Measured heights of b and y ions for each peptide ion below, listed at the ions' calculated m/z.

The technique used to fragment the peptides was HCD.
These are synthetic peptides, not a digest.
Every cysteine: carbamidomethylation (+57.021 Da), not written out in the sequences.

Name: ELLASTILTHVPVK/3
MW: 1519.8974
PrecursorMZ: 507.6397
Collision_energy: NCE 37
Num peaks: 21
147.113 330 y1
243.134 240 b2
246.181 90 y2
290.184 40 y5++
340.708 50 y6++
343.234 999 y3
356.218 30 b3
397.250 100 y7++
427.255 10 b4
442.302 230 y4
453.792 90 y8++
504.316 70 y9++
547.832 90 y10++
579.361 120 y5
583.351 70 y11++
680.409 330 y6
793.493 390 y7
906.577 110 y8
1007.625 40 y9
1094.657 40 y10
1165.694 10 y11

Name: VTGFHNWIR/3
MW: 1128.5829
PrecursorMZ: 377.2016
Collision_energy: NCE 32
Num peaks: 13
175.119 370 y1
201.123 60 b2
258.145 10 b3
288.203 130 y2
363.196 779 y5++
436.730 100 y6++
465.241 140 y7++
474.282 310 y3
515.765 120 y8++
588.325 999 y4
725.384 480 y5
872.453 70 y6
929.474 40 y7

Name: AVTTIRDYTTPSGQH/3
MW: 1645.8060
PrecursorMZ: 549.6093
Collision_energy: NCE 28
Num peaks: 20
156.077 220 y1
171.113 270 b2
263.124 290 y5++
272.160 40 b3
284.135 10 y2
313.648 50 y6++
341.157 40 y3
428.189 80 y4
525.242 500 y5
581.268 30 y10++
626.289 70 y6
637.810 60 y11++
688.334 160 y12++
727.337 30 y7
738.857 999 y13++
757.420 20 b7
788.392 20 y14++
920.484 20 b8
1021.531 40 b9
1122.579 40 b10

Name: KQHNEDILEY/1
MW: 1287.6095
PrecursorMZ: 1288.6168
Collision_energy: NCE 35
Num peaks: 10
257.161 140 b2
394.220 609 b3
508.263 230 b4
637.305 420 b5
752.332 999 b6
865.416 849 b7
978.500 539 b8
1032.463 360 y8
1107.543 410 b9
1160.522 30 y9

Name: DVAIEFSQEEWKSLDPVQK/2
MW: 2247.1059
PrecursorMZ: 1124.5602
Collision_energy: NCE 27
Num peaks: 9
286.140 200 b3
471.293 999 y4
528.266 67 b5
786.436 133 y7
925.452 266 y15++
981.994 133 y16++
1100.610 67 y9
1720.854 133 y14
1777.828 533 b15

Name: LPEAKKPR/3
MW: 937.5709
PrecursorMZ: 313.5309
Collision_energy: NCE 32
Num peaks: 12
136.589 10 y2++
175.119 220 y1
211.144 10 b2
264.684 30 y4++
272.172 649 y2
300.203 90 y5++
364.724 80 y6++
400.267 390 y3
413.251 260 y7++
528.362 340 y4
599.399 999 y5
728.441 769 y6